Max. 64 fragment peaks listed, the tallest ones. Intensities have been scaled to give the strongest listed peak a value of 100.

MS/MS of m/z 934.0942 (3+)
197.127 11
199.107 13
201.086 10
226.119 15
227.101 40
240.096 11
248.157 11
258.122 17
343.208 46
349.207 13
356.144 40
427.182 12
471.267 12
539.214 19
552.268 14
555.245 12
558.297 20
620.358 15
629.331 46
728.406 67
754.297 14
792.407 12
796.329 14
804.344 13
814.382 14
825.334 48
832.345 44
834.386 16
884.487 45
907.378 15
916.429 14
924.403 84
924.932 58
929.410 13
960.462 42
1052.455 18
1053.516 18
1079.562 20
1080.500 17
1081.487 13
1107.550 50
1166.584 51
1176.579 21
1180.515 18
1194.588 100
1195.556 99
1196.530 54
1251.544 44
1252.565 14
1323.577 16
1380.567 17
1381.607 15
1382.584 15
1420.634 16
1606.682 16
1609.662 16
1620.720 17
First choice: GFGTRPLSSGFSPEEAQQQDEEFEK 90%
Molecular formula: C121H178N32O45 | Precursor mass error: -0.6 ppm | Cleavages seen: 9 of 24 | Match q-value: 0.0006
Assignments: 1194.588 is b12; 924.403 is y7; 1166.584 is a12; 1107.550 is b11; 1251.544 is y10; 356.144 is internal-PEE; 1176.579 is b12-H2O; 1079.562 is a11; 1052.455 is y8; 1180.515 is y9; 1380.567 is y11; 1606.682 is y13; 907.378 is y7-NH3; 796.329 is y6; 552.268 is y4; 427.182 is internal-PEEA

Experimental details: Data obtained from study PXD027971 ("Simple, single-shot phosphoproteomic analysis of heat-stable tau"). Species in the dataset: Macaca mulatta and Rattus norvegicus. Heat-stable (boiled, high salt, beta-mercaptoethanol) brain lysate; DTT or TCEP reduction, iodoacetamide alkylation, trypsin digestion, C18 desalting; total or TiO2-enriched phosphopeptides; nanoAcquity C18 140 min gradient, Q Exactive Plus, top-20 DDA HCD. Proteolysis: trypsin.